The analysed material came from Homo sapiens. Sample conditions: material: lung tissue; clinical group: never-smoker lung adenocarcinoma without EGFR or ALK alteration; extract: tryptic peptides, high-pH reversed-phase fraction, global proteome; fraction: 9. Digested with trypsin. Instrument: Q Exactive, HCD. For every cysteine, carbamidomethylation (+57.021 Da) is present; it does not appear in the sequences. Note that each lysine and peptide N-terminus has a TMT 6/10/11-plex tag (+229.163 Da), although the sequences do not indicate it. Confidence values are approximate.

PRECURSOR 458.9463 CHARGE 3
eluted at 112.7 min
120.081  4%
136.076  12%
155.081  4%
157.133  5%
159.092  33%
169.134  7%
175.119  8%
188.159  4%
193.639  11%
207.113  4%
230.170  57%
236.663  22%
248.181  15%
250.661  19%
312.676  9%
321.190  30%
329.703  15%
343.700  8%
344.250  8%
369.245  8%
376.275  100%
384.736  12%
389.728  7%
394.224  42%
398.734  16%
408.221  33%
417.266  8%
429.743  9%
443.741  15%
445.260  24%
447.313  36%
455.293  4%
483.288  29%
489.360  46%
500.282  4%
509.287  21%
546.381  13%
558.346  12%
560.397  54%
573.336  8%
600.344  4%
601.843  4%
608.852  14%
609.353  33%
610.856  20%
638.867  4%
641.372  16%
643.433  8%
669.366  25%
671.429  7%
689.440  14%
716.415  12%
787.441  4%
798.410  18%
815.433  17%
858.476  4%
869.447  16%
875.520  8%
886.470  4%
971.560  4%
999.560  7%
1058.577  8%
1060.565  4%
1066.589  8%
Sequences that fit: {"RNWEALK": 0.99}
Elemental formula: C57[13C]8H105N15[15N]2O15
Mass error: -1.0 ppm
Matched intensity: 52%
Cleavages seen: 6 of 6
Source protein: Pre-mRNA-processing factor 40 homolog A (PRPF40A, O75400)
Protein positions: 529-535
Species: Homo sapiens
Observed mass: 1373.817 Da
Peak annotations: 159.09: immonium W; 193.64: b(1)^2+; 230.17: tag ion; 250.66: b(2)^2+; 343.70: b(3)^2+; 376.28: y(1); 408.22: b(4)^2+; 443.74: b(5)^2+; 483.29: b(2)-NH3; 489.36: y(2); 500.28: b(6)^2+; 560.40: y(3); 669.37: b(3)-NH3; 671.43: y(4)-H2O; 689.44: y(4); 787.44: a(4); 798.41: b(4)-NH3; 815.43: b(4); 858.48: a(5); 869.45: b(5)-NH3; 875.52: y(5); 886.47: b(5); 971.56: y(6)-H2O; 999.56: b(6)